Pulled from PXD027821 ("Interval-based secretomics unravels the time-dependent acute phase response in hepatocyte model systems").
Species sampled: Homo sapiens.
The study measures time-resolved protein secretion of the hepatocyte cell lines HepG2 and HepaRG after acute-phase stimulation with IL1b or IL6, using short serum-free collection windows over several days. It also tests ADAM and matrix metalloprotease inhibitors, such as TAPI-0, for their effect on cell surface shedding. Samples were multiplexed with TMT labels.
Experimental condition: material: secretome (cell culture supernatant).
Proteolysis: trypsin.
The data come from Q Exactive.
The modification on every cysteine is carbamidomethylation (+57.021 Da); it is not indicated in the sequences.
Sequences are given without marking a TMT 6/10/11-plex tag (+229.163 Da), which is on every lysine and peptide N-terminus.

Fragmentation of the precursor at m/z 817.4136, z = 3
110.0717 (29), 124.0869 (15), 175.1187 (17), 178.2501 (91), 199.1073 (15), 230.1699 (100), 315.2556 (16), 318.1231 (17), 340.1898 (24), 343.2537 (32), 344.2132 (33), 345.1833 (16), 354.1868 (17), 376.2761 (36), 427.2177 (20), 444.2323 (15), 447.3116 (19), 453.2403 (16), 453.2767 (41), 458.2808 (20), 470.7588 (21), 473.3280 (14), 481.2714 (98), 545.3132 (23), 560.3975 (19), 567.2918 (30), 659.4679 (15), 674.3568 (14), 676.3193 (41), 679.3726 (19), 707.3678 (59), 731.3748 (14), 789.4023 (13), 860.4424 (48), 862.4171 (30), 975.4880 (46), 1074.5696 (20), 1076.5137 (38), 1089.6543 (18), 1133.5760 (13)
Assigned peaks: y1 175.1187, y6 676.3193, y7 789.4023, y8 860.4424, y10 1076.5137, b1 344.2132, b2 481.2714, b4 707.3678, b4++ 354.1868, b6++ 453.2403, b8 1133.5760, b8++ 567.2918, y2-NH3 318.1231, b4-H2O++ 345.1833, b6-H2O++ 444.2323, a2 453.2767, a4 679.3726, internal PT 199.1073, internal PTLD 427.2177, immonium H 110.0717, whole tag 230.1699
Best match: NHPEPTLDQLTDALGGNLCR
P(correct): 0.99
Monoisotopic mass: 2449.2223 Da
Matched intensity: 59%
Bond coverage: 10 of 19
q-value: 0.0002
From protein: Aldehyde oxidase (AOX1, Q06278)
Position in protein: 131-150
Organism: Homo sapiens
Precursor neutral mass: 2449.219 Da